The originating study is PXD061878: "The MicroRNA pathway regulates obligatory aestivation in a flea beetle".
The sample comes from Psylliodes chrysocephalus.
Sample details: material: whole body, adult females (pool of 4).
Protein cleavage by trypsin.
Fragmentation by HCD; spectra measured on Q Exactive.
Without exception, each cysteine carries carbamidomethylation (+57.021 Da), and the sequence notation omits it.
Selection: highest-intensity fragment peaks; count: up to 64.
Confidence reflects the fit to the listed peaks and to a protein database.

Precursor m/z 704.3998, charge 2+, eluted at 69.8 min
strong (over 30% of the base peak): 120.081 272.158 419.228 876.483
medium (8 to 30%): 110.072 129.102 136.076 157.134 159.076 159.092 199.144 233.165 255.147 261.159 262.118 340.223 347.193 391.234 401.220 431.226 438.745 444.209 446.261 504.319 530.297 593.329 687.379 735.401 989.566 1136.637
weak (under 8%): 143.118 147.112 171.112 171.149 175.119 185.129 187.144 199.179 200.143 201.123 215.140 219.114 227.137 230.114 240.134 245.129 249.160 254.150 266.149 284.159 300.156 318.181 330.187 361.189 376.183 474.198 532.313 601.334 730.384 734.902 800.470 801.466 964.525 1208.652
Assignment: TGIFIPSVFVAEK
Confidence in the match: 99%
Modified residues: none | Precursor error: +2.9 ppm | Share of listed intensity explained: 62% | Cleavages seen: 8 of 12 | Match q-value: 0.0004 | From protein: RING-type E3 ubiquitin transferase (PSYICH_LOCUS9366, A0A9P0D1G3) | Position in protein: 131-143 | Organism: Psylliodes chrysocephalus | Neutral mass: 1406.785 Da
Peak annotations: 876.48 -> y8+, 272.16 -> b3+, 120.08 -> immonium F, 419.23 -> b4+, 233.17 -> int IF-CO, 1136.64 -> y10+, 129.10 -> y1-H2O+, 261.16 -> int IF, 391.23 -> a4+, 989.57 -> y9+, 431.23 -> int PSVF, 504.32 -> a5+, 159.08 -> b2+, 438.75 -> y8++, 446.26 -> y4+, 530.30 -> int PSVFV, 593.33 -> y5+, 401.22 -> b4-H2O+, 347.19 -> y3+, 147.11 -> y1+, 318.18 -> int GIF, 284.16 -> int PSV, 532.31 -> b5+, 171.11 -> int GI, 601.33 -> int PSVFVA, 300.16 -> int VAE, 254.15 -> b3-H2O+, 143.12 -> int GI-CO, 266.15 -> int PSV-H2O